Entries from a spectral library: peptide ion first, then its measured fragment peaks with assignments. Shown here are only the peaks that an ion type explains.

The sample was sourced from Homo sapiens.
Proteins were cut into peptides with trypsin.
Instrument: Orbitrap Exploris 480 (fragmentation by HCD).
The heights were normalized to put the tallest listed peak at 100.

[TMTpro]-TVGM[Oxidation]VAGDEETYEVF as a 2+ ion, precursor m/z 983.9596
120.081	17	imm(F)
136.076	100	imm(Y)
378.267	11	a1
406.263	24	b1
505.331	21	b2
562.353	38	b3
645.390	31	b4-64
709.388	73	b4
744.456	14	b5-64
808.454	51	b5
815.497	26	b6-64
879.493	53	b6
987.543	23	b8-64
1051.543	19	b8
Confidence: 99%

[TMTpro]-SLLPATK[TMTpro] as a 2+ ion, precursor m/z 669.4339
169.097	6	internal PA
305.215	41	tag ion
364.252	12	a1
392.247	65	b1
451.320	37	y1
477.335	20	a2
487.321	11	b2-18
505.330	65	b2
552.367	20	y2
590.420	17	a3
618.414	75	b3
623.404	9	y3
702.447	6	y4-18
720.457	100	y4
833.539	8	y5
887.552	6	b6
Confidence: 99%